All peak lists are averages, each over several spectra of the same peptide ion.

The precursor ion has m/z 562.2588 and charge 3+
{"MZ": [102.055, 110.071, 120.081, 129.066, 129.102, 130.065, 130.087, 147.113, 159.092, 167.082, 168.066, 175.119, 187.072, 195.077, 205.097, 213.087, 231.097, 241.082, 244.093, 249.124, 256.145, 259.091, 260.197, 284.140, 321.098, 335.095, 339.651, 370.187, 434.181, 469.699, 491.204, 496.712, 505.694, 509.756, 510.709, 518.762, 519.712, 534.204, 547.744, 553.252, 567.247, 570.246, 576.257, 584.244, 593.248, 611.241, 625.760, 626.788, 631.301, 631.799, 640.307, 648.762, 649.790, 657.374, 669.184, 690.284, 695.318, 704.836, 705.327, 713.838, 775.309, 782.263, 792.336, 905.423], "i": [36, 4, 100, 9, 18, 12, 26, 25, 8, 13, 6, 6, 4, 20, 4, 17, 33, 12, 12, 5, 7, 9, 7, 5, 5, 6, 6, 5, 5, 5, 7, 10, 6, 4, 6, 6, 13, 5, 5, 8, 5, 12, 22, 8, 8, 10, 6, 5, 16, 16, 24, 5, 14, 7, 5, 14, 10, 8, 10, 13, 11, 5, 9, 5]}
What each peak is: 102.055: a1; 120.081: imm(F); 129.102: y1-H2O; 130.087: y1-NH3; 147.113: y1; 159.092: imm(W); 187.072: GE internal; 205.097: FG internal; 231.097: a2; 241.082: b2-H2O; 244.093: GGE internal; 256.145: PW-CO internal; 259.091: b2; 260.197: y2; 284.140: PW internal; 509.756: y9-H2O++; 518.762: y9++; 631.301: y12-H2O++; 631.799: y12-NH3++; 640.307: y12++; 657.374: y6; 704.836: y13-H2O++; 705.327: y13-NH3++; 713.838: y13++; 792.336: y7-H2O; 905.423: y8-H2O
Proposed peptide: EEFGGELIDGGPWLK with a potassium ion in place of a proton (+37.956 Da) (unlocalised) (confidence 0.90)
From protein: Isocitrate dehydrogenase [NADP] (icd, P08200)
Protein positions: 251-265

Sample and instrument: The sample derives from Escherichia coli. MS/MS fragmentation: HCD.